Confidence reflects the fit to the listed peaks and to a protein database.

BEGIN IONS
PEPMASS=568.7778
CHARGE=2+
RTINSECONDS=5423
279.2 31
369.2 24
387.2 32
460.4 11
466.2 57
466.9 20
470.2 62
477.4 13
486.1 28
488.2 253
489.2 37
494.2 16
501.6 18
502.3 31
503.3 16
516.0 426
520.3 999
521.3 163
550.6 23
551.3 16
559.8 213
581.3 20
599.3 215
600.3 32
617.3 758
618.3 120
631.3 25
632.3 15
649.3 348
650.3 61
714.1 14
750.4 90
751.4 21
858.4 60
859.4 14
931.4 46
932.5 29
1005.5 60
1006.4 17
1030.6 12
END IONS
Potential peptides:
  GLSETEPGSFL - 99%
Mods: none
Error: +1.2 ppm
Intensity explained: 82%
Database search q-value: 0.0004
Measured neutral mass: 1135.541 Da
Stretches of unproven order: G1-E4, P7-S9
Annotation:
  279.2 y2
  369.2 b4-H2O
  387.2 b4
  470.2 b5-H2O
  488.2 b5
  489.2 b5 M+1
  502.3 y5-H2O
  520.3 y5
  521.3 y5 M+1
  559.8 precursor-H2O^2+
  599.3 b6-H2O
  617.3 b6
  618.3 b6 M+1
  631.3 y6-H2O
  649.3 y6
  650.3 y6 M+1
  750.4 y7
  751.4 y7 M+1
  858.4 b9
  859.4 b9 M+1
  1005.5 b10
  1006.4 b10 M+1

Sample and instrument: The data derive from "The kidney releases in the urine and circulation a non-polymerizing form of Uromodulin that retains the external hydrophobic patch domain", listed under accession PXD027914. Species of origin: Homo sapiens. Enzyme used for proteolysis: chymotrypsin. Fragmentation was carried out by CID. Expect fragment mass errors of up to 0.5 m/z.